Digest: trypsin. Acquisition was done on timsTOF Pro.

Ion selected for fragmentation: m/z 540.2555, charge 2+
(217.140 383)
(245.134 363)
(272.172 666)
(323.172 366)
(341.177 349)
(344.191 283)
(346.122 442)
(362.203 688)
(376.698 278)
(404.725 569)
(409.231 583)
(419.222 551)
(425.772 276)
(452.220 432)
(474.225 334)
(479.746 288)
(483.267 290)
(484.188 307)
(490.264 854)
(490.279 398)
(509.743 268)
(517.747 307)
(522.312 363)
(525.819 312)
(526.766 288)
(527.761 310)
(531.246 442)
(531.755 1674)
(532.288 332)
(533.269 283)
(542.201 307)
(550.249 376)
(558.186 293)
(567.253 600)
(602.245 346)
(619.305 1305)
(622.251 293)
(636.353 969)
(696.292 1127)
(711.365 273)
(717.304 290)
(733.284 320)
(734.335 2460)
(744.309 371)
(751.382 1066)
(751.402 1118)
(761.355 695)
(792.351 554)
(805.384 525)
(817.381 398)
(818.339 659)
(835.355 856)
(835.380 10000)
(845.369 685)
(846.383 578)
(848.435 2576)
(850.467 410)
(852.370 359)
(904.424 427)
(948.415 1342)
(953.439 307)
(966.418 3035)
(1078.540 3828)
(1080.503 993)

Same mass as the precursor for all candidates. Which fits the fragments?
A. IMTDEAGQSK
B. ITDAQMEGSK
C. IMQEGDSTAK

Pick A, IMTDEAGQSK.

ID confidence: high, 99%
Fragment annotation:
217.14,a2
245.13,b2
344.19,y3-H2O
346.12,int. TDE
362.20,y3
419.22,y4
490.26,y5
531.25,p-H2O^2
619.31,y6
717.30,y7-NH3
734.34,y7
817.38,y8-H2O
818.34,y8-NH3
835.38,y8
846.38,b8
948.42,y9-H2O
966.42,y9